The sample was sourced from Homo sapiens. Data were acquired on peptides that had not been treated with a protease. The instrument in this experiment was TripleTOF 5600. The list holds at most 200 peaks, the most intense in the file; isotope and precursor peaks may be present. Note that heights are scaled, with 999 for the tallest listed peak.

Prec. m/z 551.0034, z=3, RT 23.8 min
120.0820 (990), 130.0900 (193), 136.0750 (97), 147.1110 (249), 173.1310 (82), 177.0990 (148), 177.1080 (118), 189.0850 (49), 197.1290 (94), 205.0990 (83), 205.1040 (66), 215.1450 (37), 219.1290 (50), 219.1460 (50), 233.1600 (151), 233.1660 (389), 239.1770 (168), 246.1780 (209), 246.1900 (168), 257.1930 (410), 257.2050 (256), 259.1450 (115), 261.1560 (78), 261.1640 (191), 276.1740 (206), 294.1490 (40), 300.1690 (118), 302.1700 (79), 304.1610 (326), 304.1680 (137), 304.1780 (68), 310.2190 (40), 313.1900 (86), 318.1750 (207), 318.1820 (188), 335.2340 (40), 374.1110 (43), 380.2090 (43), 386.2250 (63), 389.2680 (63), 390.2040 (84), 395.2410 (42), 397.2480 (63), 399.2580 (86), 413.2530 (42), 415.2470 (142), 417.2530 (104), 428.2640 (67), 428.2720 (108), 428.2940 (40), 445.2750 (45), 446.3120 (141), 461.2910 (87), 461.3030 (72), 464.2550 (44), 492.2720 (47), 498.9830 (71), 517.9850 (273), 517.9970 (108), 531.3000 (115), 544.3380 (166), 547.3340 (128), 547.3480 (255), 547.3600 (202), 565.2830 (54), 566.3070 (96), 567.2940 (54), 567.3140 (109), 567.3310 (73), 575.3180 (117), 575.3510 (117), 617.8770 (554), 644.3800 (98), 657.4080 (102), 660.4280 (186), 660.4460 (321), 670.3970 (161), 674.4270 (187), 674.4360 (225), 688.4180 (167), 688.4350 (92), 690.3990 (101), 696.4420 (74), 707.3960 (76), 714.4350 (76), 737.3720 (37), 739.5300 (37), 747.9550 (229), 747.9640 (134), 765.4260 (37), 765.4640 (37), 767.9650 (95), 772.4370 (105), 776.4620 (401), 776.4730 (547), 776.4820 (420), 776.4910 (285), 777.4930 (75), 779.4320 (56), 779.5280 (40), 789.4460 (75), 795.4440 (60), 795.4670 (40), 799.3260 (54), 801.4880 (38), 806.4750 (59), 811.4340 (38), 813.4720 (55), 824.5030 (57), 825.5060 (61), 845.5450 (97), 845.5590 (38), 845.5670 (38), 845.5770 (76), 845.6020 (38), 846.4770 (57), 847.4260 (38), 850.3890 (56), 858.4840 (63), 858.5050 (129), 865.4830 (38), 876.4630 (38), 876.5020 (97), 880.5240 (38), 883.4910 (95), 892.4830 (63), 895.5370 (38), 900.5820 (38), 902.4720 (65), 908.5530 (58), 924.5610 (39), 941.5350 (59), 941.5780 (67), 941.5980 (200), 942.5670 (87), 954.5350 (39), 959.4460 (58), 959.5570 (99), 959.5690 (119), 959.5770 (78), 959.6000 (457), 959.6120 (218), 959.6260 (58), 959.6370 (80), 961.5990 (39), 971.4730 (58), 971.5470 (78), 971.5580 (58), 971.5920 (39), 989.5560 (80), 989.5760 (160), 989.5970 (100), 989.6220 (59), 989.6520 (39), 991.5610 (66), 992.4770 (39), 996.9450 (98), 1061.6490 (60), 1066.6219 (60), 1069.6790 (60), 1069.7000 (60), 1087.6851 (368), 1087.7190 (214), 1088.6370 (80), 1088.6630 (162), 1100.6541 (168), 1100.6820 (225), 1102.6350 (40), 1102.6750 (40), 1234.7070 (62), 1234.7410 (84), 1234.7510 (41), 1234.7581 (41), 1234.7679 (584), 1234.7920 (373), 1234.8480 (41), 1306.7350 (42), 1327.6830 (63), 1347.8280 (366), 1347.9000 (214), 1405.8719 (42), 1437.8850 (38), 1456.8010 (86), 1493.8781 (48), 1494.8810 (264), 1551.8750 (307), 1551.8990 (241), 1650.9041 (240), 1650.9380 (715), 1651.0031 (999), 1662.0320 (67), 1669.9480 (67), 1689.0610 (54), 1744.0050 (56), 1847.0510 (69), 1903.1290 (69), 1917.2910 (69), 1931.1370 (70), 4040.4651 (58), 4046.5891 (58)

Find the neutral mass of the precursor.
1649.988 Da [(m/z − 1.00728) × 3].

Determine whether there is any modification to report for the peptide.
No, nothing to report.

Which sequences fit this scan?
VGFIFKNGKITSIVK - 99%

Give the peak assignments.
120.0820 [imm. F] | 617.8770 [y11 2+] | 776.4620 [y14 2+] | 1087.6851 [y10] | 1347.8280 [y12] | 1494.8810 [y13] | 547.3480 [y5] | 147.1110 [y1] | 1551.8990 [y14] | 747.9550 [y13 2+] | 246.1780 [y2] | 276.1740 [a3] | 318.1820 [int. GFI] | 674.4270 [y12 2+] | 660.4280 [y6] | 544.3380 [y10 2+] | 304.1680 [b3] | 417.2530 [b4] | 845.5450 [y8] | 767.9650 [y14-NH3 2+] | 942.5670 [y9-NH3] | 1234.7410 [y11] | 302.1700 [int. ITS] | 959.5770 [y9] | 941.5780 [y9-H2O] | 991.5610 [b9] | 1069.6790 [y10-H2O]

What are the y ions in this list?
y1, y2, y5, y6, y8, y9, y10, y11, y12, y13 and y14.

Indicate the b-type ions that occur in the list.
b3, b4 and b9.

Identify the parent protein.
Syntenin-1 (SDCBP, O00560), residues 209 to 223.